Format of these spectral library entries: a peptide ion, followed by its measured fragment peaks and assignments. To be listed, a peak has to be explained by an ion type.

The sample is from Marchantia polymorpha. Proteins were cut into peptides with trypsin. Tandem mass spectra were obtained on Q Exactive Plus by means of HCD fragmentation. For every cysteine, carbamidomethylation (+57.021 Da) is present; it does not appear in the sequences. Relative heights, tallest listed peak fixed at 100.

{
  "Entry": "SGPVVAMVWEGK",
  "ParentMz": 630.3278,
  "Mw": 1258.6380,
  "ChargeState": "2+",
  "mz": [820.399, 919.468, 313.186, 519.255, 341.182, 242.113, 749.362, 204.134, 618.324, 558.300, 147.112, 129.102, 333.177, 1018.538, 440.251, 296.194],
  "intensity": [100, 84, 48, 40, 35, 32, 29, 22, 20, 19, 19, 16, 15, 14, 13, 13],
  "ion": ["y7", "y8", "a4", "y4", "b4", "b3", "y6", "y2", "y5", "y10++", "y1", "y1-H2O", "y3", "y9", "b5", "int. PVV"]
}
How sure: 99%

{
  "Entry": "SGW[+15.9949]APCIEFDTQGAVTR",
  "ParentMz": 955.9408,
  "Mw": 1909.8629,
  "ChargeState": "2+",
  "mz": [1493.701, 874.905, 747.354, 1123.534, 994.493, 258.090, 347.134, 732.398, 1236.619, 418.170, 847.425, 782.871, 500.215, 371.174, 503.292, 1396.651, 329.125, 175.119, 400.161, 276.165, 1564.735, 375.234, 230.096, 145.061, 246.125, 946.927, 762.310, 274.120],
  "intensity": [100, 93, 90, 44, 31, 27, 24, 21, 20, 18, 17, 14, 11, 11, 11, 9, 9, 9, 9, 8, 7, 6, 6, 6, 5, 5, 5, 5],
  "ion": ["y13", "y15-H2O++", "y13++", "y10", "y9", "int. PC", "b3", "y7", "y11", "b4", "y8", "y14++", "int. PCIE", "int. PCI", "y5", "y12", "b3-H2O", "y1", "b4-H2O", "y2", "y14", "y3", "int. PC-CO", "b2", "int. W[+15.9949]A-CO", "parent-H2O++", "int. PCIEFD", "int. W[+15.9949]A"]
}
How sure: 90%